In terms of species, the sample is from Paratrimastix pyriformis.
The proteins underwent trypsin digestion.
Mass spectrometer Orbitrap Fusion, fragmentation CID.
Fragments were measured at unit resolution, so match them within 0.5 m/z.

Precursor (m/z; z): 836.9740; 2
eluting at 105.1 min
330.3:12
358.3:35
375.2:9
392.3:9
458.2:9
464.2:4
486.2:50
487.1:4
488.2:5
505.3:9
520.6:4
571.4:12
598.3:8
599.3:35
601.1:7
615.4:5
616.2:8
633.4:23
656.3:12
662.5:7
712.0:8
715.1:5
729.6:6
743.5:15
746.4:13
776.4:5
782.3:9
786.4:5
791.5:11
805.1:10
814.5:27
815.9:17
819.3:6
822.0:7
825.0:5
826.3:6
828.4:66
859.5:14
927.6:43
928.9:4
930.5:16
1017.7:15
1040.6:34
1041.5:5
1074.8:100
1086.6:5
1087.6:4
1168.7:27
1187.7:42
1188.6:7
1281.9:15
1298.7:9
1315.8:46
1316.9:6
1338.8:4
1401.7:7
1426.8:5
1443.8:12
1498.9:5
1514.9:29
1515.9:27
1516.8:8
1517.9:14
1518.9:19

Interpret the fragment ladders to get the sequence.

The 2+ precursor ion, m/z 836.9740, has neutral mass 1671.933 Da.

y ladder from the C-terminus, baseline water + proton = 19.018:
y? 392.3: +373.3 = a gap that this step does not resolve
y? 505.3: +113.0 = L/I
y? 633.4: +128.1 = Q
y? 746.4: +113.0 = L/I
y? 859.5: +113.1 = L/I
y? 930.5: +71.0 = A
y? 1017.7: +87.2 = S
y? 1074.8: +57.1 = G
y? 1187.7: +112.9 = L/I
y? 1315.8: +128.1 = Q
From the final y ion to the full peptide (MH+): 357.1 = Q with the terminal +229.16

b ions: N-terminus first, starting mass one proton (1.007):
b1 358.3: +357.3 = Q with the terminal +229.16
b2 486.2: +127.9 = Q
b3 599.3: +113.1 = L/I
b4 656.3: +57.0 = G
b5 743.5: +87.2 = S
b6 814.5: +71.0 = A
b7 927.6: +113.1 = L/I
b8 1040.6: +113.0 = L/I
b9 1168.7: +128.1 = Q
b10 1281.9: +113.2 = L/I
b11 1338.8: +56.9 = G
b12 1498.9: +160.1 = C(+57.02)
Subtract the last b ion from the whole peptide (MH+, less water): 156.0 = R

The spectrum is assigned to (+229.16)-QQIGSALIQLGC(+57.02)R, calculated mass 1671.929 Da. The ladders do not distinguish L from I.

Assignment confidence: 0.99
Ions assigned:
330.3 → a1
358.3 → b1
375.2 → y3-NH3
392.3 → y3
458.2 → a2
486.2 → b2
487.1 → b2 M+1
488.2 → y4-NH3
505.3 → y4
571.4 → a3
599.3 → b3
615.4 → y5-H2O
616.2 → y5-NH3
633.4 → y5
656.3 → b4
743.5 → b5
746.4 → y6
814.5 → b6
828.4 → precursor-H2O++
859.5 → y7
927.6 → b7
930.5 → y8
1017.7 → y9
1040.6 → b8
1041.5 → b8 M+1
1074.8 → y10
1168.7 → b9
1187.7 → y11
1188.6 → y11 M+1
1281.9 → b10
1298.7 → y12-NH3
1315.8 → y12
1316.9 → y12 M+1
1338.8 → b11
1498.9 → b12